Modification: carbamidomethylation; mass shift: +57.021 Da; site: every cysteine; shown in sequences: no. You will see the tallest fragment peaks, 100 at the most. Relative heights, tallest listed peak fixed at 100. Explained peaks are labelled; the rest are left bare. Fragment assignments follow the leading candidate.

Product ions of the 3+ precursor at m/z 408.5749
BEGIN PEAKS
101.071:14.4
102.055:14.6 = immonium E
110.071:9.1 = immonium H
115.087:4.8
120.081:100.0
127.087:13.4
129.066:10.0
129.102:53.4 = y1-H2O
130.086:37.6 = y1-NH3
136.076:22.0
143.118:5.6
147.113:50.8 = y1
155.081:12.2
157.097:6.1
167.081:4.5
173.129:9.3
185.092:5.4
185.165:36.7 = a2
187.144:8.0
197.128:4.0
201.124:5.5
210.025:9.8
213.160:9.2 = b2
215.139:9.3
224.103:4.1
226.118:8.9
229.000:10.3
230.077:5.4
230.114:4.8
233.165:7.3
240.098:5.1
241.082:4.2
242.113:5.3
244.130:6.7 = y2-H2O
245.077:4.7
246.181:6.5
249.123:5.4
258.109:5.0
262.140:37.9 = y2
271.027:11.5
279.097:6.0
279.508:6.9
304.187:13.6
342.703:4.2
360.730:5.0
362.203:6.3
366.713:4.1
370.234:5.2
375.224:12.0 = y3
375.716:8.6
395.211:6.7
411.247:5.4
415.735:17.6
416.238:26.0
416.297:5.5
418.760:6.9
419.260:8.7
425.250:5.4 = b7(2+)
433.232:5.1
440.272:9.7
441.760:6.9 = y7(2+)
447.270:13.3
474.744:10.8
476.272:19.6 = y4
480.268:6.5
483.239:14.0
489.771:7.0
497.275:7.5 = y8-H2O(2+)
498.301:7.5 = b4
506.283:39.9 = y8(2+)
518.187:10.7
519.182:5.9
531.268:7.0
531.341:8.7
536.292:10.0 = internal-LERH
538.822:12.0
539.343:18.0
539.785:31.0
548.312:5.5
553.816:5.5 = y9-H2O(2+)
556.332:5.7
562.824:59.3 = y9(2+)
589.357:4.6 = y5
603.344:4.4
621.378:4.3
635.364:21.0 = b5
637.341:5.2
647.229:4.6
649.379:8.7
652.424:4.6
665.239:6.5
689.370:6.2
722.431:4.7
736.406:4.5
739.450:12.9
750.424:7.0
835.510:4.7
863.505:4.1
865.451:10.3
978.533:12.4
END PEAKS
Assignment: VLERHITLDK
Confidence: almost certain, 99%
Mods: none; Monoisotopic mass: 1222.7034 Da; Precursor error: -0.4 ppm; Explained intensity: 38%; Backbone bonds with an ion: 9 of 9; Species: Homo sapiens; Neutral mass: 1222.703 Da

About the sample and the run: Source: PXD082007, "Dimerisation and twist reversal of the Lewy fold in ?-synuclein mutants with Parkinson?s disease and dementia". The biological material was derived from Homo sapiens. The sample: material: brain; extract: sarkosyl-insoluble fraction; method: label-free LC-MS/MS, Q Exactive Plus. Digestion of the proteins employed trypsin. Spectra were acquired by HCD fragmentation.